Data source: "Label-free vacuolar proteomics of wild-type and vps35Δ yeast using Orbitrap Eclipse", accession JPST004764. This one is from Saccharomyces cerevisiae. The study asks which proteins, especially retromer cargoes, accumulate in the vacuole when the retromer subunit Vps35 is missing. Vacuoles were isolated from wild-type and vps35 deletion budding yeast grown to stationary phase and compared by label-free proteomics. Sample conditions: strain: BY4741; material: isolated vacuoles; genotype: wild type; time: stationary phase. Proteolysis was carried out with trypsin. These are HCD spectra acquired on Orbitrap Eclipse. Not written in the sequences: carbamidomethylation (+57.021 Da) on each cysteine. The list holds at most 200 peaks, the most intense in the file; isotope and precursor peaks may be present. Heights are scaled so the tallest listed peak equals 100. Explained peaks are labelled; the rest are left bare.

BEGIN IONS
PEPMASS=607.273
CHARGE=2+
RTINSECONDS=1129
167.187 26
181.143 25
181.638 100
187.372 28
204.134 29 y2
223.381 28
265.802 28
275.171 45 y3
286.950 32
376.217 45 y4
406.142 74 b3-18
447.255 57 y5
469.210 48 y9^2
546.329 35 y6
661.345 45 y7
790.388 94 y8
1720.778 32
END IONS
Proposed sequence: EFM(+15.99)EDVATAGK 99%
PTMs: oxidation on M3
Formula: C51H80N12O20S
Explained intensity: 61%
Protein's organism: Saccharomyces cerevisiae
Residues whose order the peaks leave open: E1-F2, G10-K11